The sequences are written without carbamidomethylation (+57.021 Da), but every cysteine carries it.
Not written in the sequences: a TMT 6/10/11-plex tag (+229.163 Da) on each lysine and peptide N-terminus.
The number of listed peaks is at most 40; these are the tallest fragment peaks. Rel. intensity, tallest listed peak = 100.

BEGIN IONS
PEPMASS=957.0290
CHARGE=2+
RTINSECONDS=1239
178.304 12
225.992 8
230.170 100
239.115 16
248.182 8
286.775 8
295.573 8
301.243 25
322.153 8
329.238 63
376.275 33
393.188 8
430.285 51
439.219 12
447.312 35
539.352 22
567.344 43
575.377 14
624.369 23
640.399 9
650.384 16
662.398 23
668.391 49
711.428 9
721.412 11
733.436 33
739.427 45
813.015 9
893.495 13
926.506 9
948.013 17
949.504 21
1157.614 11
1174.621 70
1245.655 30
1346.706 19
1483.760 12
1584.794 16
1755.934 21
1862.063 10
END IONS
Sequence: VTHTAPQSEASQAK
How sure: 0.99
Mods: only the fixed ones
Bonds covered: 11 of 13
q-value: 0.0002
Organism: Mus musculus
Order not fixed by the main ion series: P6-Q7, S8-E9
Identified fragments: 230.17 is intact tag, 1174.62 is y9, 329.24 is b1, 430.29 is b2, 668.39 is b4, 739.43 is b5, 567.34 is b3, 447.31 is y2, 733.44 is y5, 376.28 is y1, 1245.66 is y10, 301.24 is a1, 662.40 is y4, 539.35 is a3, 949.50 is y7, 1346.71 is y11, 948.01 is precursor-H2O^2+, 1584.79 is y13, 239.12 is int TH, 650.38 is b4-H2O, 575.38 is y3, 1483.76 is y12, 721.41 is b5-H2O, 640.40 is a4, 711.43 is a5

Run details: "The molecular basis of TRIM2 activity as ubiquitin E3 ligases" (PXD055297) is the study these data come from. The study covers Homo sapiens and Mus musculus. Experimental condition: method: TMT isobaric labelling, high pH reversed-phase fractionation, nanoLC-MS/MS DDA; fraction: fraction 10. Digested with trypsin. Peptides were fragmented with HCD.